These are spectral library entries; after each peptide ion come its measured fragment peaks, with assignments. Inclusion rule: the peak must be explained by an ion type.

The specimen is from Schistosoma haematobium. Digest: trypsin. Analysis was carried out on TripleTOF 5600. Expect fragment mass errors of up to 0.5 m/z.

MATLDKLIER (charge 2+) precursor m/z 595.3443
86.1 (14%) L/I immonium
157.1 (4%) y1-H2O
175.1 (11%) y1 or a2
185.1 (7%) b2-H2O
203.1 (5%) b2
286.1 (49%) b3-H2O
304.1 (12%) y2 or b3
389.2 (4%) a4
399.2 (27%) b4-H2O or y3-H2O
417.2 (16%) b4 or y3
494.3 (4%) y8++
512.3 (5%) y4-H2O
660.4 (100%) b6
773.5 (78%) y6
774.5 (12%) y6 13C
886.6 (29%) y7 or b8
969.6 (9%) y8-H2O
987.6 (10%) y8
Chance of being right: 98%